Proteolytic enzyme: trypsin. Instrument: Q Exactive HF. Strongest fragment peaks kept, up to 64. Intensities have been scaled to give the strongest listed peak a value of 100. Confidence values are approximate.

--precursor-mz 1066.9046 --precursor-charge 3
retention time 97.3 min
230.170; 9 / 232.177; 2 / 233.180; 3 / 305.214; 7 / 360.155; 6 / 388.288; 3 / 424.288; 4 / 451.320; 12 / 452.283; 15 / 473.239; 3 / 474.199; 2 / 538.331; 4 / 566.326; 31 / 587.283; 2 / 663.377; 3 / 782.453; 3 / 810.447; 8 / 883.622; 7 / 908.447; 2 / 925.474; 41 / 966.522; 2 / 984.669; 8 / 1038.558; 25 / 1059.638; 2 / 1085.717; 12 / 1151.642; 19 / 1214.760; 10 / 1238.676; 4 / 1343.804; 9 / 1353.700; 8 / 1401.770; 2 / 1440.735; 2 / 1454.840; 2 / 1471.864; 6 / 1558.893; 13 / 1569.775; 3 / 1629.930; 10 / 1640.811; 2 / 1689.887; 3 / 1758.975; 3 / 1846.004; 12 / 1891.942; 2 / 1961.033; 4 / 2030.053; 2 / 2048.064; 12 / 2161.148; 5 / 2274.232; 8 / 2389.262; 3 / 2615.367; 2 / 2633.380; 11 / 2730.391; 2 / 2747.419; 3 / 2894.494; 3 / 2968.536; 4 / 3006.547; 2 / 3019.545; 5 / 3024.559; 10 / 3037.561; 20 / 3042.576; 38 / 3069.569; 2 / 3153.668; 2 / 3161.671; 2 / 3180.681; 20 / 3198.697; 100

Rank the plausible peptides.
1. [TMTpro]-FNPFDLISDSEASQEETTK[TMTpro]K[TMTpro] (0.99)

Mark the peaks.
y1+ +K[TMTpro] 451.320; y2+ +K[TMTpro] 883.622; y3+ +T 984.669; y4+ +T 1085.717; y5+ +E 1214.760; y6+ +E 1343.804; y7+ +Q 1471.864; y8+ +S 1558.893; y9+ +A 1629.930; y10+ +E 1758.975; y11+ +S 1846.004; y12+ +D 1961.033; y13+ +S 2048.064; y14+ +I 2161.148; y15+ +L 2274.232; y16+ +D 2389.262; y18+ +PF 2633.380; y19+ +N 2747.419; b1+ +[TMTpro]-F 452.283; b2+ +N 566.326; b3+ +P 663.377; b4+ +F 810.447; b5+ +D 925.474; b6+ +L 1038.558; b7+ +I 1151.642; b8+ +S 1238.676; b9+ +D 1353.700; b10+ +S 1440.735; b11+ +E 1569.775; b12+ +A 1640.811; y7-NH3+ 1454.840; y13-H2O+ 2030.053; y18-H2O+ 2615.367; b5-NH3+ 908.447; b19-H2O+ 2730.391; a1+ 424.288; a2+ 538.331; a4+ 782.453; precursor+ 3198.697; internal PFD 360.155; internal PFDL 473.239; internal NPFD 474.199; tag ion 305.214

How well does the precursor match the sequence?
The error is +0.2 ppm, given a calculated m/z of 1066.9044.

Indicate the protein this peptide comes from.
Protein piccolo (Pclo, Q9JKS6), residues 169 to 188.

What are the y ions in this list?
y1, y2, y3, y4, y5, y6, y7, y8, y9, y10, y11, y12, y13, y14, y15, y16, y18 and y19.